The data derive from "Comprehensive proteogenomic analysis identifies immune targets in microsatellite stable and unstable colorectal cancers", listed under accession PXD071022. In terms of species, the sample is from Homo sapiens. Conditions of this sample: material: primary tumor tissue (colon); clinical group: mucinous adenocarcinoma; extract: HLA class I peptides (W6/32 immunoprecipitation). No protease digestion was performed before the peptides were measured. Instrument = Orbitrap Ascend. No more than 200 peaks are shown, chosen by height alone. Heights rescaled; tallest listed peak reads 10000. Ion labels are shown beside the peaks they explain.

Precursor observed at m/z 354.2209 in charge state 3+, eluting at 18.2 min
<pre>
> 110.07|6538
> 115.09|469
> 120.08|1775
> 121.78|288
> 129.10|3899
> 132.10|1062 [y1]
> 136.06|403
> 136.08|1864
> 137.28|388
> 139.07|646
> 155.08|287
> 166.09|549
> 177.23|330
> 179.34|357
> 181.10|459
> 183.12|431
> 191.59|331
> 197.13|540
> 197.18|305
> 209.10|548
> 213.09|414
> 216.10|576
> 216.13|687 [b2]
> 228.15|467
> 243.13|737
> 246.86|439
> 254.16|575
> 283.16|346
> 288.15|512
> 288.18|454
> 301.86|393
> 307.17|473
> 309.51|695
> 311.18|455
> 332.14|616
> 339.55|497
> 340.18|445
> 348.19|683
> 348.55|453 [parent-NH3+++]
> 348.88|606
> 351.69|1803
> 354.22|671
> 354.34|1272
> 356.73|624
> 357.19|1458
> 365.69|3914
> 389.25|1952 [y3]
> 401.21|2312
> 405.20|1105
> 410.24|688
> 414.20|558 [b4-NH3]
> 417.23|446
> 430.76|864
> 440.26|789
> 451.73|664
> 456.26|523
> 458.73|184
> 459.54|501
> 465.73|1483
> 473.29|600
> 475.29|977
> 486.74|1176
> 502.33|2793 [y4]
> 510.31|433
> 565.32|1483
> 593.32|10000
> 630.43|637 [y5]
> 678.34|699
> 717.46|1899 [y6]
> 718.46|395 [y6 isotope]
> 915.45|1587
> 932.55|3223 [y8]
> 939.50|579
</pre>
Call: KSQSKITRL (prob. 0.99)
Calculated monoisotopic mass: 1059.6400 Da
Precursor mass error: +0.8 ppm
Matched intensity: 17%
Source protein: Protein transport protein Sec31A (SEC31A, O94979)
Position in protein: 620-628
Order not fixed by the main ion series: T7-R8